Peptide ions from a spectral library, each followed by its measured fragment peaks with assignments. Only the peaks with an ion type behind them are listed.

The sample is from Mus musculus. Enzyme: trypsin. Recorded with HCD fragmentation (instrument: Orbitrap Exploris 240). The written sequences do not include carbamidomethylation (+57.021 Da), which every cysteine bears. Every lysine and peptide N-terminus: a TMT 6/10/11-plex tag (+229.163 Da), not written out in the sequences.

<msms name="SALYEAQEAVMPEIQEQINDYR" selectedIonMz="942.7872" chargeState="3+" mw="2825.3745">
<mz>136.07 175.12 199.10 200.10 227.10 230.17 258.10 293.11 311.13 329.14 338.18 340.18 358.14 388.23 468.24 473.32 501.32 567.24 664.38 680.32 765.42 793.42 808.38 864.45 937.42 992.51 1065.48 1121.55 1178.56 1192.58 1291.65 1307.60 1404.65 1535.69</mz>
<RelativeIntensity>14 10 9 19 24 6 21 5 5 14 54 7 6 10 5 7 42 7 53 6 8 100 11 56 12 23 14 21 13 22 8 6 58 13</RelativeIntensity>
<ion>"Y immonium" "y1" "internal PE-CO" "internal AQ" "internal PE" "whole tag" "internal QE" "internal YE" "internal EAQ-H2O" "internal EAQ" "y2" "internal PEI" "internal MPE" "b2" "internal PEIQ" "a3" "b3" "y4" "b4" "y5" "a5" "b5" "y6" "b6" "y7" "b7" "y8" "b8" "y9" "b9" "b10" "y10" "y11" "y12"</ion>
</msms>
How sure: confident

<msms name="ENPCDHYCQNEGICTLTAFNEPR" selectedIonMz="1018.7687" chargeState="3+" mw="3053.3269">
<mz>110.07 136.07 230.17 255.14 272.17 359.21 473.25 491.71 573.24 573.74 653.25 653.75 730.33 733.35 774.30 834.40 838.82 845.35 947.48 982.41 1030.52 1048.53 1145.47 1208.55 1378.66 1507.70</mz>
<RelativeIntensity>68 18 20 13 67 12 27 41 19 22 13 13 11 21 11 25 10 100 18 31 10 10 12 35 23 8</RelativeIntensity>
<ion>"H immonium" "Y immonium" "whole tag" "y2-NH3" "y2" "b1" "b2" "b6++" "b7++" "b7++ iso1" "b8++" "b8++ iso1" "b4" "y6" "b10++" "y7" "b11++" "b5" "y8" "b6" "y9-H2O" "y9" "b7" "y10" "y12" "y13"</ion>
</msms>
How sure: confident

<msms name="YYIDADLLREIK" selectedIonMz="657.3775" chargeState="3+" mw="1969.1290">
<mz>136.07 230.17 365.23 376.27 393.23 489.35 500.83 556.29 593.86 600.38 618.39 669.37 757.47 784.39 789.45 789.95 970.46 1083.54</mz>
<RelativeIntensity>25 100 18 57 32 25 70 32 53 9 30 16 24 53 10 16 77 10</RelativeIntensity>
<ion>"Y immonium" "whole tag" "a1" "y1" "b1" "y2" "y6++" "b2" "y8++" "y3-H2O" "y3" "b3" "y4-NH3" "b4" "y11++" "y11++ iso1" "b6" "b7"</ion>
</msms>
How sure: confident

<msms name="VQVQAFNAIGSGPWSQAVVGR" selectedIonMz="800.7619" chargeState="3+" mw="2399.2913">
<mz>120.08 155.08 159.09 175.12 186.08 230.17 232.14 262.11 329.23 331.20 333.15 430.27 457.29 501.31 528.36 556.36 629.36 684.41 716.39 738.42 755.45 999.52 1016.56 1056.54 1087.59 1143.57 1200.59 1313.67</mz>
<RelativeIntensity>83 9 13 13 11 29 23 18 9 19 10 12 45 17 10 50 18 79 39 9 100 39 35 24 29 14 75 17</RelativeIntensity>
<ion>"F immonium" "internal GP" "W immonium" "y1" "internal NA" "whole tag" "y2" "internal FN" "b1" "y3" "internal AFN" "y4" "b2" "y5" "a3" "b3" "y6" "b4" "y7" "b5-NH3" "b5" "y9" "b7" "y10" "b8" "y11" "y12" "y13"</ion>
</msms>
How sure: confident